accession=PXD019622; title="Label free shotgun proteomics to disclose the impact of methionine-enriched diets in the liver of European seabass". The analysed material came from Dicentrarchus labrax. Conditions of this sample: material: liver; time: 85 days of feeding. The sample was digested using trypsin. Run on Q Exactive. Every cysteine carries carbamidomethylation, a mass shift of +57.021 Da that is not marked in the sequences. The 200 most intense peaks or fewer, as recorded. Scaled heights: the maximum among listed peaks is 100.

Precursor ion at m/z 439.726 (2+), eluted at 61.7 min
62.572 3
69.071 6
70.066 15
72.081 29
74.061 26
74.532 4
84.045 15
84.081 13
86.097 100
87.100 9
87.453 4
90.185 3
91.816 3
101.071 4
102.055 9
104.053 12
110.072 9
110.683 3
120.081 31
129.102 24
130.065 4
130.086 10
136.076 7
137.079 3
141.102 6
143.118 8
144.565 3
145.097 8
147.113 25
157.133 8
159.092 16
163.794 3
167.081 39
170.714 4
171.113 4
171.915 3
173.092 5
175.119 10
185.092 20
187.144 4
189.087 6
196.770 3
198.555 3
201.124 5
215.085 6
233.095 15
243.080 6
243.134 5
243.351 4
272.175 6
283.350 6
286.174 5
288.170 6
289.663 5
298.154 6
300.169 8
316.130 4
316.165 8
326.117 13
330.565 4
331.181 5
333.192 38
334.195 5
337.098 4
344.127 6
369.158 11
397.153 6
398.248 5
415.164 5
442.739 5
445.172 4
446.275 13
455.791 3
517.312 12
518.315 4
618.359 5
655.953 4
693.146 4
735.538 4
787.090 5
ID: EMTAIWK
Estimated probability: 98%
Modifications: none
Chemical formula: C40H63N9O11S
Explained intensity: 48%
Bond coverage: 5 of 6
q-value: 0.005
Order not fixed by the main ion series: E1-M2
Peak annotations:
| m/z | ion |
|---|---|
| 74.061 | immonium T |
| 84.045 | immonium E-H2O |
| 84.081 | immonium K-NH3 |
| 86.097 | immonium L/I |
| 87.100 | immonium L/I isotope |
| 102.055 | a1 |
| 104.053 | immonium M |
| 129.102 | y1-H2O |
| 130.086 | y1-NH3 |
| 147.113 | y1 |
| 159.092 | immonium W |
| 233.095 | a2 |
| 243.080 | b2-H2O |
| 286.174 | int TAI |
| 316.165 | y2-NH3 |
| 333.192 | y2 |
| 334.195 | y2 isotope |
| 344.127 | b3-H2O |
| 415.164 | b4-H2O |
| 446.275 | y3 |
| 517.312 | y4 |
| 518.315 | y4 isotope |
| 618.359 | y5 |